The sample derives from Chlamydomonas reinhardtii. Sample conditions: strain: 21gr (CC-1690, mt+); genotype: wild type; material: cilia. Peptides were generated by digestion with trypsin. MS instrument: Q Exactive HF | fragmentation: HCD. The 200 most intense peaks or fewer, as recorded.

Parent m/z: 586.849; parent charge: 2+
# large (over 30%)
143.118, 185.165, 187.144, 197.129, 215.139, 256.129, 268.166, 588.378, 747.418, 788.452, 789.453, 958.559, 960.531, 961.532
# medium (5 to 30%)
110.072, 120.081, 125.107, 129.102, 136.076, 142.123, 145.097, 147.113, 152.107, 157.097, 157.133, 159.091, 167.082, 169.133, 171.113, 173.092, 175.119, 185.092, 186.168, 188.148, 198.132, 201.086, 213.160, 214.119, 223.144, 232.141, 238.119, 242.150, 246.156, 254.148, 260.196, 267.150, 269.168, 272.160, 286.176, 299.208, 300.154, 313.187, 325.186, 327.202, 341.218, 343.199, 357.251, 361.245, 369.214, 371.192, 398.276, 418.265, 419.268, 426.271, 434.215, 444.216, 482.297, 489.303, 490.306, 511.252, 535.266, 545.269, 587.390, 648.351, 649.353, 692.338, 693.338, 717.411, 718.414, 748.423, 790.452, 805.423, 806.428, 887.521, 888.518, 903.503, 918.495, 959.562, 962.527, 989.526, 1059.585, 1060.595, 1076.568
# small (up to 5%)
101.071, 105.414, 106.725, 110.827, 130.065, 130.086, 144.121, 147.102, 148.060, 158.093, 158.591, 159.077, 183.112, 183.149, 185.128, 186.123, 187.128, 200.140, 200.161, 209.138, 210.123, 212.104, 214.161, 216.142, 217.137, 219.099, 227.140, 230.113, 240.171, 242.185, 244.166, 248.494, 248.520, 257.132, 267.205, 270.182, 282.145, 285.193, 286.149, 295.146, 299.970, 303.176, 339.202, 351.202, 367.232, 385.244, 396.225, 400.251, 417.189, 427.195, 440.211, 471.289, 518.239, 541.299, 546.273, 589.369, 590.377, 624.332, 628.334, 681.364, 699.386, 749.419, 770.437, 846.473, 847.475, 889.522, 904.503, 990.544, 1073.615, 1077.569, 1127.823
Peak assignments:
147.113 y1+
260.196 y2+
361.245 y3+
418.265 y4+
489.303 y5+
717.411 y7+
788.452 y8+
887.521 y9+
958.559 y10+
215.139 b2+
286.176 b3+
385.244 b4+
129.102 y1-H2O+
130.086 y1-NH3+
242.185 y2-H2O+
471.289 y5-H2O+
770.437 y8-H2O+
197.129 b2-H2O+
268.166 b3-H2O+
367.232 b4-H2O+
187.144 a2+
357.251 a4+
212.104 int(AGT-H2O)
230.113 int(AGT)
242.150 int(AVA)
254.148 int(TAV-H2O)
272.160 int(TAV)
282.145 int(VAE-H2O)
300.154 int(VAE)
343.199 int(TAVA)
371.192 int(AVAE)
188.148 a2+ 13C
198.132 b2-H2O+ 13C
216.142 b2+ 13C
269.168 b3-H2O+ 13C
419.268 y4+ 13C
490.306 y5+ 13C
718.414 y7+ 13C
789.453 y8+ 13C
790.452 y8+ 13C2
888.518 y9+ 13C
889.522 y9+ 13C2
959.562 y10+ 13C
Leading candidate: LTAVAEVAGTLK (0.99)
Mods: none | Calculated monoisotopic mass: 1171.6812 Da | Matched intensity: 39% | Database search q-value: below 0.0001 | Neutral mass: 1171.683 Da | Order not shown by the fragments: L1-T2, E6-V7